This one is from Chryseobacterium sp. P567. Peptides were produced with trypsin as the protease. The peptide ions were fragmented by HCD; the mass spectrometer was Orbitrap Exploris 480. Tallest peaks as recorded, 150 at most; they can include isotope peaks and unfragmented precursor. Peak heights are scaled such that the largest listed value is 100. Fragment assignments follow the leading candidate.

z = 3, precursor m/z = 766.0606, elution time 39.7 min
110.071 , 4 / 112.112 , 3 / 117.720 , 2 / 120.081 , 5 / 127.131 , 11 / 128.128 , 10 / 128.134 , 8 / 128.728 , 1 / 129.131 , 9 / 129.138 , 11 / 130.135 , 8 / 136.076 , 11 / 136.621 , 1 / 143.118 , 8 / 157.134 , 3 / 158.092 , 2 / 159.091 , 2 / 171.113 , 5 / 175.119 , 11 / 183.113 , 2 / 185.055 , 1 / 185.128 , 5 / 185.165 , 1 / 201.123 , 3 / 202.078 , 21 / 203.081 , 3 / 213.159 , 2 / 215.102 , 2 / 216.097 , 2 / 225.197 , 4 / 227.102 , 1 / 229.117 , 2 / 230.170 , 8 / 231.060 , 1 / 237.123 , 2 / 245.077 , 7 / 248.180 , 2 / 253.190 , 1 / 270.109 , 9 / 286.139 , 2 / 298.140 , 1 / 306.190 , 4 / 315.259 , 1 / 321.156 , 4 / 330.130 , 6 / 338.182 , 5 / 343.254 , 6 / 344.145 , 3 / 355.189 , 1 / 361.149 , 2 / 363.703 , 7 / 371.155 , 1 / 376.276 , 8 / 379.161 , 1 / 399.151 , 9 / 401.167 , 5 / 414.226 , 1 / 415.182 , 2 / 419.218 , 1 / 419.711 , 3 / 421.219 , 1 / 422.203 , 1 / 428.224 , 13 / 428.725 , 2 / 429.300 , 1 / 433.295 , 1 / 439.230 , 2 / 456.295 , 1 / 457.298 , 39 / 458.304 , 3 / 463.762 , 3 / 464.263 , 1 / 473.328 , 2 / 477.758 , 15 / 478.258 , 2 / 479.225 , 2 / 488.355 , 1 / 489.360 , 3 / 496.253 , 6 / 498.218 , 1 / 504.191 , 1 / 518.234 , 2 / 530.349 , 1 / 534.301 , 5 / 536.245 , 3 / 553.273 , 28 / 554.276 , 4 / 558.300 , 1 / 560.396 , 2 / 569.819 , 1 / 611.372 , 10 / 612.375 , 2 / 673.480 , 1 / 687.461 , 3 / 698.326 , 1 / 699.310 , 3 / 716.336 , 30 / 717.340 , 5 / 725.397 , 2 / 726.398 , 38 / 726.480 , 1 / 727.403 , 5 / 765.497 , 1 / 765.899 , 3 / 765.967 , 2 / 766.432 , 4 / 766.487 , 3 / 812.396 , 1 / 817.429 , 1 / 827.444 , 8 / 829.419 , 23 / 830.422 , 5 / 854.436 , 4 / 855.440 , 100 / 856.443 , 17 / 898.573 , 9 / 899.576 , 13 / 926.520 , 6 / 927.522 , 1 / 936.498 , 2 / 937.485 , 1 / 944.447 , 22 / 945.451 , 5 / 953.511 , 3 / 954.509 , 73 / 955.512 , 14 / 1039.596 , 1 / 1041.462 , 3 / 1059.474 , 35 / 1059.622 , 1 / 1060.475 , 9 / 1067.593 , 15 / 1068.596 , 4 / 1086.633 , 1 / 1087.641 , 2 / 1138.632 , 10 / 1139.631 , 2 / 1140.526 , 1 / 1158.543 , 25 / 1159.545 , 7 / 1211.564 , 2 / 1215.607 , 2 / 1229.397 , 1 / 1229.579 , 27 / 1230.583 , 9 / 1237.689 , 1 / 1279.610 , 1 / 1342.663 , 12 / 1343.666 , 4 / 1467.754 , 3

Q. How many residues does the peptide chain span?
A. 19 amino acid residues.

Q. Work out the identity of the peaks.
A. 127.131 (reporter) | 128.128 (reporter) | 128.134 (reporter) | 129.131 (reporter) | 129.138 (reporter) | 130.135 (reporter) | 136.076 (immonium Y) | 143.118 (internal-AV-28) | 157.134 (internal-IA-28) | 158.092 (y1-17) | 171.113 (internal-AV) | 175.119 (y1) | 185.128 (internal-IA) | 185.165 (internal-VI-28) | 201.123 (internal-EV-28) | 213.159 (internal-VI) | 215.102 (internal-VD) | 216.097 (internal-GGT) | 229.117 (internal-EV) | 230.170 (tag ion) | 231.060 (internal-DD) | 245.077 (internal-DE) | 270.109 (internal-PGD) | 286.139 (internal-AVD) | 315.259 (a1) | 321.156 (y2-17) | 330.130 (internal-VDD) | 338.182 (y2) | 343.254 (b1) | 344.145 (internal-DEV) | 379.161 (internal-YGGT) | 399.151 (internal-PGDE) | 401.167 (internal-GDEV) | 421.219 (y3-18) | 422.203 (y3-17) | 429.300 (a2) | 439.230 (y3) | 457.298 (b2) | 458.304 (b2 isotope) | 479.225 (y4-17) | 496.253 (y4) | 498.218 (internal-PGDEV) | 536.245 (y5-17) | 553.273 (y5) | 554.276 (y5 isotope) | 611.372 (b4) | 612.375 (b4 isotope) | 698.326 (y6-18) | 699.310 (y6-17) | 716.336 (y6) | 717.340 (y6 isotope) | 726.398 (b5) | 727.403 (b5 isotope) | 812.396 (y7-17) | 827.444 (a6) | 829.419 (y7) | 830.422 (y7 isotope) | 855.440 (b6) | 856.443 (b6 isotope) | 926.520 (a7) | 927.522 (a7 isotope) | 936.498 (b7-18) | 937.485 (b7-17) | 944.447 (y8) | 945.451 (y8 isotope) | 954.509 (b7) | 955.512 (b7 isotope) | 1039.596 (a8) | 1041.462 (y9-18) | 1059.474 (y9) | 1060.475 (y9 isotope) | 1067.593 (b8) | 1068.596 (b8 isotope) | 1138.632 (b9) | 1139.631 (b9 isotope) | 1140.526 (y10-18) | 1158.543 (y10) | 1159.545 (y10 isotope) | 1211.564 (y11-18) | 1229.579 (y11) | 1230.583 (y11 isotope) | 1237.689 (b10) | 1342.663 (y12) | 1343.666 (y12 isotope) | 1467.754 (b12)

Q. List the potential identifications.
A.
1) [+229.1629]-LNPGDEVIAVDDLYGGTYR, 99%

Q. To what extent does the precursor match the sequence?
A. m/z calculated: 766.0601. Resulting error: +0.6 ppm.

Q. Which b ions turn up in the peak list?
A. b1, b2, b4, b5, b6, b7, b8, b9, b10 and b12.